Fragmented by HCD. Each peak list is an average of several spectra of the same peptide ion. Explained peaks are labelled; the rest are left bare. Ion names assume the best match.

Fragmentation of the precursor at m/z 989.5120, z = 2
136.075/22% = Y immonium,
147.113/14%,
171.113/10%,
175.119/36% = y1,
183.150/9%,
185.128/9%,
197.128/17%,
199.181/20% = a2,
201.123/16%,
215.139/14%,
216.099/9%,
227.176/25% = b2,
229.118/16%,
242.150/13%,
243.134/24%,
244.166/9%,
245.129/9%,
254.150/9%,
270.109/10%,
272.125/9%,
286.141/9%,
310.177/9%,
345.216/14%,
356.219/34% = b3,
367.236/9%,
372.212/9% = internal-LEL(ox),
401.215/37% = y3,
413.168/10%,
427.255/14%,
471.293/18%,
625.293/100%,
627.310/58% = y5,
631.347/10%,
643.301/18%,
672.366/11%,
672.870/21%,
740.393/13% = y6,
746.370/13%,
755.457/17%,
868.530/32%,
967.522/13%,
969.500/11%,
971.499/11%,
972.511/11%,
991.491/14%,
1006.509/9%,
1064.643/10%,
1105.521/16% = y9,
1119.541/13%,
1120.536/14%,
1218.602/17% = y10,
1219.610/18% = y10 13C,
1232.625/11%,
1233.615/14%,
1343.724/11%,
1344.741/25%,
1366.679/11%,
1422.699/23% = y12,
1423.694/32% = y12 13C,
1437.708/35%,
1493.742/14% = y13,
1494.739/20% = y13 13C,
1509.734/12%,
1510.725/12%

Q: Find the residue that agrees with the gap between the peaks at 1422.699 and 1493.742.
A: The observed gap, 71.043, agrees with the residue mass of alanine (A), 71.037.

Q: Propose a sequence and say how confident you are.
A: ILEL(ox)AGFLDSYIPEPER
Assignment confidence: 99%